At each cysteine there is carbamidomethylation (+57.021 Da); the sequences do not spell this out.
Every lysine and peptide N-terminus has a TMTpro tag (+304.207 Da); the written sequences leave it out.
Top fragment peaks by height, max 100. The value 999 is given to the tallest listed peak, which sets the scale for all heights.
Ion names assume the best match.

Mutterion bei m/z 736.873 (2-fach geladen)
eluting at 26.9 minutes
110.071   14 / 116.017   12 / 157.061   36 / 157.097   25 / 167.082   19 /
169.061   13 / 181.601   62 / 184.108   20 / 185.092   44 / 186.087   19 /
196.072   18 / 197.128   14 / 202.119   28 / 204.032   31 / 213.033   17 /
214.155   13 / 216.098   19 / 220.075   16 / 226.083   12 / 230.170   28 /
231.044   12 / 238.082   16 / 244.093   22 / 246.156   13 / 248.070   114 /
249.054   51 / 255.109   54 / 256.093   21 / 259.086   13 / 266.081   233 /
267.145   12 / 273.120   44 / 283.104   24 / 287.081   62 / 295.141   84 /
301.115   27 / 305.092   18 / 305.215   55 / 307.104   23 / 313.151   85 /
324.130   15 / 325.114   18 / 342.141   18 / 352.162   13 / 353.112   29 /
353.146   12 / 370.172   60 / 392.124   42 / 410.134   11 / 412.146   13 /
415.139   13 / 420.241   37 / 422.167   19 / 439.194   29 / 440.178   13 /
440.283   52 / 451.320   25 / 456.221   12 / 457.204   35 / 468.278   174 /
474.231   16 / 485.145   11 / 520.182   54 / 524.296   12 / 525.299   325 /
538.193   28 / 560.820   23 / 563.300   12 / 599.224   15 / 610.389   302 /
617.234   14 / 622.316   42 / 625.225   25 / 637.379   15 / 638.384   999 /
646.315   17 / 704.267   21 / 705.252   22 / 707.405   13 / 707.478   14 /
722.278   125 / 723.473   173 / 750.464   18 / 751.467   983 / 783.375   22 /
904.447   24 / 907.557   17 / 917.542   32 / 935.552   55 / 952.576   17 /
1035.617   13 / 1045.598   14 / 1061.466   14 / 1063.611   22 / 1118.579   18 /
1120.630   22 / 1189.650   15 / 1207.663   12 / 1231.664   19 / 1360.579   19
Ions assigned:
y2+: 266.081
y3+: 353.112
y4+: 410.134
y5+: 538.193
y6+: 625.225
y7+: 722.278
b1+: 468.278
b2+: 525.299
b3+: 638.384
b4+: 751.467
b6+: 935.552
b7+: 1063.611
b8+: 1120.630
b9+: 1207.663
y2-H2O+: 248.070
y4-H2O+: 392.124
y5-H2O+: 520.182
y7-H2O+: 704.267
y7-NH3+: 705.252
b6-H2O+: 917.542
b7-H2O+: 1045.598
b9-H2O+: 1189.650
a1+: 440.283
a3+: 610.389
a4+: 723.473
a6+: 907.557
a7+: 1035.617
PS-CO internal: 157.097
PS-H2O internal: 167.082
PS internal: 185.092
QG internal: 186.087
SQ internal: 216.098
SQG-H2O internal: 255.109
SQG internal: 273.120
GSC-H2O internal: 287.081
PSQ-H2O internal: 295.141
GSC internal: 305.092
PSQ internal: 313.151
PSQG internal: 370.172
PSQGS internal: 457.204
PSQGSC internal: 617.234
tag ion: 305.215
Best hit: YGLLPSQGSCS
Confidence: 99%
Other contenders: none close
Chemical formula: C57[13C]7H102N14[15N]2O21S; Calculated monoisotopic mass: 1471.7302 Da; Share of listed intensity explained: 80%; Bond coverage: 9 of 10; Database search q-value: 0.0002; From protein: Threonylcarbamoyl-AMP synthase (Yrdc, Q3U5F4); Position in protein: 270-280; Organism: Mus musculus; Observed mass: 1471.731 Da; Order not fixed by the main ion series: C10-S11

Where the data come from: The sample was obtained from Mus musculus. Conditions of this sample: multiplex: pooled TMTpro-16plex channels of mixed experimental conditions. Enzymatic digestion was performed using trypsin. Instrument = Orbitrap Eclipse; fragmentation = HCD.